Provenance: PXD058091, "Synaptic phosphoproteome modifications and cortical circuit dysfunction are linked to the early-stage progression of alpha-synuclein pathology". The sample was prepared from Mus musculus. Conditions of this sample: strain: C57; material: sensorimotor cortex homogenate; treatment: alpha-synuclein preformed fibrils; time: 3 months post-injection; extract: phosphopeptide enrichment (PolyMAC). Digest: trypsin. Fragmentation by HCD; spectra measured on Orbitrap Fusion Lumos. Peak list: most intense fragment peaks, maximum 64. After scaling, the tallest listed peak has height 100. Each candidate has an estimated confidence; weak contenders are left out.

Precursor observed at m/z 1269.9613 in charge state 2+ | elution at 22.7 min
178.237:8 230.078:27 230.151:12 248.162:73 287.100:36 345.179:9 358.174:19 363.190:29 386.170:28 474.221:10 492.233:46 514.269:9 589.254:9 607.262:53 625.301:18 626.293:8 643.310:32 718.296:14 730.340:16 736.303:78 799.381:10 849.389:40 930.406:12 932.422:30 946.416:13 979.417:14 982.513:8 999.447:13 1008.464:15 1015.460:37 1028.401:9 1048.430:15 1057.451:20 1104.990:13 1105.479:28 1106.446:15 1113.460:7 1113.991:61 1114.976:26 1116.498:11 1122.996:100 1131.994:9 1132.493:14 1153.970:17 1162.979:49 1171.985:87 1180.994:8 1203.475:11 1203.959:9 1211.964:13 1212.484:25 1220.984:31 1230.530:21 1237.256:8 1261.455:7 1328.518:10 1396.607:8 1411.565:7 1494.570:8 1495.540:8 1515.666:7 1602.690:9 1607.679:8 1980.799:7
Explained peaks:
- 230.078: b2
- 230.151: y2-H2O
- 248.162: y2
- 287.100: b3
- 345.179: y3-H2O
- 358.174: a4
- 363.190: y3
- 386.170: b4
- 474.221: y4-H2O
- 492.233: y4
- 514.269: b5
- 589.254: y5-H2O
- 607.262: y5
- 625.301: b6-H2O
- 643.310: b6
- 718.296: y6-H2O
- 730.340: b7
- 736.303: y6
- 849.389: y7
- 932.422: y8-H3PO4
- 946.416: b9
- 1028.401: y17-H3PO4++
- 1106.446: y19-H3PO4++
- 1116.498: b11-H3PO4
- 1220.984: parent-H3PO4++
- 1230.530: b12-H3PO4
- 1261.455: parent-NH3++
- 1328.518: b12
- 1495.540: y12-H3PO4
Candidates, best first:
* NDGVKESSES[Phospho]TNT[Phospho]T[Phospho]IEDEDTK - likely, 70%
* NDGVKESSEST[Phospho]NT[Phospho]T[Phospho]IEDEDTK - long shot, 20%
* NDGVKESSES[Phospho]T[Phospho]NTT[Phospho]IEDEDTK - long shot, 5%
Protein: Calcium/calmodulin-dependent protein kinase type II subunit alpha (Camk2a, P11798)